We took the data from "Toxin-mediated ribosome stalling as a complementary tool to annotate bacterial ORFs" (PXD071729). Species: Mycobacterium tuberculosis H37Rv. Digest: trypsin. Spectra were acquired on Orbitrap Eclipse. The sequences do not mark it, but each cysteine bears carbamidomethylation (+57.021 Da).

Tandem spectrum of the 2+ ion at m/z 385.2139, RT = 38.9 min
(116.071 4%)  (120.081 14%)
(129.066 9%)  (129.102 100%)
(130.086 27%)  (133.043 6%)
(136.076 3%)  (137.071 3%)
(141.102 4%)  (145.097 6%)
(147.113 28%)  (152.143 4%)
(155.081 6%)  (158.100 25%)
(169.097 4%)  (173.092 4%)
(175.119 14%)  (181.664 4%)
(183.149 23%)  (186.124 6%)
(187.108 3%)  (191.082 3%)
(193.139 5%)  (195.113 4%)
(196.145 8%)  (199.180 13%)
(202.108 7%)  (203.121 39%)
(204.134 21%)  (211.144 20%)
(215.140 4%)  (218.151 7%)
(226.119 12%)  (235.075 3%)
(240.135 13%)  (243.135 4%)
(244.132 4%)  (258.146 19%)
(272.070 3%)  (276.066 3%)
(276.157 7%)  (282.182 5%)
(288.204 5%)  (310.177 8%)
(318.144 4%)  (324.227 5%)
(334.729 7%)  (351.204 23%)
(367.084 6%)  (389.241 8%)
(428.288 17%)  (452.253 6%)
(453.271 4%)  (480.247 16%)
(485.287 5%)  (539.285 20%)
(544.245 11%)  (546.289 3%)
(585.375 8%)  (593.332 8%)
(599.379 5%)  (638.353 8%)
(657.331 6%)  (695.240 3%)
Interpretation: TVGVHEK
Match confidence: 75%
Other possibilities: none
Neutral mass: 768.413 Da
Peak annotations:
| m/z | ion |
|---|---|
| 129.102 | y1-18 |
| 130.086 | y1-17 |
| 147.113 | y1 |
| 240.135 | b3-18 |
| 258.146 | b3 |
| 276.157 | y2 |
Likely interfering peptide: MVSTFGK, charge 2, m/z 385.20; its peaks: y2 204.134, y3 351.204, y4 452.253, y5 539.285, y6 638.353